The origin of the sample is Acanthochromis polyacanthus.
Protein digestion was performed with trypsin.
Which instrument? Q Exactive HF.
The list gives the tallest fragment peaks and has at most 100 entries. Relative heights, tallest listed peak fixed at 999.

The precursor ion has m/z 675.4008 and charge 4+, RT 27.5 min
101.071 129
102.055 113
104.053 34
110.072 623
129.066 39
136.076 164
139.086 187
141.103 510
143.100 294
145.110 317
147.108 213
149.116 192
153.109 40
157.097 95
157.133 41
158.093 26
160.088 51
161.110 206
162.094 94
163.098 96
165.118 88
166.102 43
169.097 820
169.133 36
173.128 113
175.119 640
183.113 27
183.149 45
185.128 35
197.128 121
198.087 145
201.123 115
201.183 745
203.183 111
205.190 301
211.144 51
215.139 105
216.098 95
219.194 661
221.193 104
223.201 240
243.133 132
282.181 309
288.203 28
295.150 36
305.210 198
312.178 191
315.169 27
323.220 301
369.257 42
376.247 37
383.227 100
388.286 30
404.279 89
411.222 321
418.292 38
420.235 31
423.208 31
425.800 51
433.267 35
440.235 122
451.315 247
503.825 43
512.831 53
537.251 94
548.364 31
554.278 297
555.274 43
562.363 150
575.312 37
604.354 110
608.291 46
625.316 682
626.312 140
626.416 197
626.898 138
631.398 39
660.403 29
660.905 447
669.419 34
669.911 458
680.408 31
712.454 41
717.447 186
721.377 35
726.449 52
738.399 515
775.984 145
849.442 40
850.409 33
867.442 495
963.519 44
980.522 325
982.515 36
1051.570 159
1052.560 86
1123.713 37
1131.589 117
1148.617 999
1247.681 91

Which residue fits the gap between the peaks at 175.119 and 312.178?
They sit 137.059 apart, and that matches histidine (H) (residue mass 137.059).

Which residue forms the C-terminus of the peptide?
Residue: arginine (R).

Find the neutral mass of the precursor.
The neutral mass is 2697.574 Da, from (m/z − 1.00728) × 4.

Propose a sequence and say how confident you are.
[iTRAQ8plex]-K[iTRAQ8plex]ISSVQSIVPALEIANQHR
Chance of being right: 99%

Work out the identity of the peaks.
175.119 → y1
312.178 → y2
440.235 → y3
554.278 → y4
625.316 → y5
738.399 → y6
867.442 → y7
980.522 → y8
1051.570 → y9
1148.617 → y10
1247.681 → y11
369.257 → b1++
425.800 → b2++
512.831 → b4++
1123.713 → b5
562.363 → b5++
669.911 → b7++
726.449 → b8++
775.984 → b9++
158.093 → y1-NH3
295.150 → y2-NH3
423.208 → y3-NH3
537.251 → y4-NH3
608.291 → y5-NH3
721.377 → y6-NH3
849.442 → y7-H2O
850.409 → y7-NH3
1131.589 → y10-NH3
503.825 → b4-H2O++
660.905 → b7-H2O++
717.447 → b8-H2O++
141.103 → int. PA-CO
157.133 → int. AL-CO
169.097 → int. PA
169.133 → int. VP-CO
173.128 → int. IS-CO
183.113 → int. IS-H2O
185.128 → int. AL
197.128 → int. VP
198.087 → int. QS-H2O
201.123 → int. IS
215.139 → int. LE-CO
216.098 → int. QS
243.133 → int. LE
282.181 → int. PAL
411.222 → int. PALE
101.071 → imm(Q)
102.055 → imm(E)
110.072 → imm(H)
305.210 → cleaved tag

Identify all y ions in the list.
y1, y2, y3, y4, y5, y6, y7, y8, y9, y10 and y11.

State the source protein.
60 kDa heat shock protein, mitochondrial (A0A3Q1GLF2), residues 284 to 302; number of other genes with the same peptide: 3.

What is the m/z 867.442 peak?
The m/z 867.442 peak is y7, meaning the last 7 residues (EIANQHR), charge 1+.